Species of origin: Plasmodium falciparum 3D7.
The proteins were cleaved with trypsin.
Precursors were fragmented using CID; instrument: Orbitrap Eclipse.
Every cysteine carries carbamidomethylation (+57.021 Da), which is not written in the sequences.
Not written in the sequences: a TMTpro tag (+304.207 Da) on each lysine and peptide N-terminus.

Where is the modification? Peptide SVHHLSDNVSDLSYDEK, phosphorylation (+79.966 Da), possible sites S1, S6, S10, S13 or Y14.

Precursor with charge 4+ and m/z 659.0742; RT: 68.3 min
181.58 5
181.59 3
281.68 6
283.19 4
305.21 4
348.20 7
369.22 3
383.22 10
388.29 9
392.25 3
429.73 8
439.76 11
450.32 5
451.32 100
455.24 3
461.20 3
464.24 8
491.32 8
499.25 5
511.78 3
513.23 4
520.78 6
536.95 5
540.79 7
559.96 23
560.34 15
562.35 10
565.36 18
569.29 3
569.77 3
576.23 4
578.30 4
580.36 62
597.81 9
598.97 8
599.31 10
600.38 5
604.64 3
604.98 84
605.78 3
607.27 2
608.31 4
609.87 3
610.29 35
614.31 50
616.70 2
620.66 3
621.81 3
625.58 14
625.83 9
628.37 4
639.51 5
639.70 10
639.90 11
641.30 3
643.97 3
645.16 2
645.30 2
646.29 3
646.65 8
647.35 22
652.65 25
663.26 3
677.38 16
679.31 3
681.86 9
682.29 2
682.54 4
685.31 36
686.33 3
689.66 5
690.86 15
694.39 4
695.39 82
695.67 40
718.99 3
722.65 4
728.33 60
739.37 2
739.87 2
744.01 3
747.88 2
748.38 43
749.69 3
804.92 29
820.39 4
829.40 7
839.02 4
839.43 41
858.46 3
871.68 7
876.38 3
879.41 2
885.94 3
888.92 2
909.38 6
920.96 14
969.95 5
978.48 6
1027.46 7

Localization to S13 is in line with y4(2+) at 429.73 and y4 at 858.46; localization to Y14 is not. Ion evidence (b10(2+) at 690.86, b11(2+) at 748.38 and b12(2+) at 804.92) fits S13, not S10. A modification at S13 accounts for b9(2+) at 647.35, b11(2+) at 748.38 and b12(2+) at 804.92, whereas one at S6 does not. The modified residue is S13: SVHHLSDNVSDLS[+79.9663]YDEK.

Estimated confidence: 99%
Assigned peaks: 451.32 y1; 695.39 y3; 580.36 y2; 728.33 b16(3+); 748.38 b11(2+); 839.43 b13-H3PO4(2+); 685.31 b15(3+); 804.92 b12(2+); 647.35 b9(2+); 677.38 y3-H2O; 690.86 b10(2+); 920.96 b14-H3PO4(2+); 439.76 b5(2+); 562.35 y2-H2O; 383.22 b4(2+); 681.86 b10-H2O(2+); 597.81 b8(2+); 491.32 b2; 429.73 y4(2+); 464.24 y5-H3PO4(2+); 348.20 y3(2+); 540.79 b7(2+); 829.40 y12-H3PO4(2+); 1027.46 b15(2+); 520.78 y6-H3PO4(2+); 978.48 b15-H3PO4(2+); 281.68 y2-H2O(2+); 536.95 b12(3+); 600.38 a3; 969.95 b14(2+); 499.25 b11(3+); 513.23 y5(2+); 578.30 y7-H3PO4(2+); 305.21 intact tag; 628.37 b3; 858.46 y4; 621.81 y8-H3PO4(2+); 392.25 b1; 569.77 y6(2+); 885.94 y13-H3PO4(2+); 739.87 b11-NH3(2+); 739.37 b11-H2O(2+); 879.41 b13-H2O(2+)